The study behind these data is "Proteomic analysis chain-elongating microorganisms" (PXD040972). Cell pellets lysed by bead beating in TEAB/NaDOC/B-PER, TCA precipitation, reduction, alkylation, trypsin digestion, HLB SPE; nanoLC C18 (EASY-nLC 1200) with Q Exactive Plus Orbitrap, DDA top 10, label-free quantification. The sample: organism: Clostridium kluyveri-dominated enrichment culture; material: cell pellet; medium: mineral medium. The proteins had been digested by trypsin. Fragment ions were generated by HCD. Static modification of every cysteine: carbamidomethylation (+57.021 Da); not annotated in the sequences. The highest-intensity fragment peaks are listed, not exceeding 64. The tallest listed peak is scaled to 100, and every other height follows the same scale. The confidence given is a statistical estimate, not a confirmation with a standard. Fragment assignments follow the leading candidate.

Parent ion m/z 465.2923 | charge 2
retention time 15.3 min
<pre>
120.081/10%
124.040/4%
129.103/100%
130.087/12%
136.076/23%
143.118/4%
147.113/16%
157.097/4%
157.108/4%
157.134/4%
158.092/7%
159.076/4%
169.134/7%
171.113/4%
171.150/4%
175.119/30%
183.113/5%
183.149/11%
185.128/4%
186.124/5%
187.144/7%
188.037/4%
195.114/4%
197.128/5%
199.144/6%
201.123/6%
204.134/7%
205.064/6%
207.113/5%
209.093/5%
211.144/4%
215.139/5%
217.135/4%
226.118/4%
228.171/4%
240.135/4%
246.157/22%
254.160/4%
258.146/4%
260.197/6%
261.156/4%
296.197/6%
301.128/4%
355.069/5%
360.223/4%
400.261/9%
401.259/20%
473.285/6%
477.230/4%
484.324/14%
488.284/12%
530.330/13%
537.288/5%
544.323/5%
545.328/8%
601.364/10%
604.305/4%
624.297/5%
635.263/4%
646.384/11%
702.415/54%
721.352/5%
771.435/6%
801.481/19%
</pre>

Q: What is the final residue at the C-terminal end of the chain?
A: Arginine (R)

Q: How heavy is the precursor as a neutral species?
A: 928.570 Da = 2 × (m/z − 1.00728).

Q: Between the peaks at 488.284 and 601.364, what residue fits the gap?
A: The spacing of 113.080 matches leucine or isoleucine (L/I), whose residue mass is 113.084.

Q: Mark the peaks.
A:
175.119: y1
246.157: y2
488.284: y4
601.364: y5
702.415: y6
801.481: y7
228.171: b2
157.108: y1-H2O
158.092: y1-NH3
211.144: b2-NH3

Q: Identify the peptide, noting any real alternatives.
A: KVTIIEAR
P(correct): 99%
Close rivals: -

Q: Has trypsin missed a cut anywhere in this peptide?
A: 1, namely after K1.

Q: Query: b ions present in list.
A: b2.

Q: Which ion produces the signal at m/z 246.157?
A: mz=246.157; ion=y2; description=the last 2 residues (AR), charge 1+

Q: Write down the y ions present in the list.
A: y1, y2, y4, y5, y6 and y7.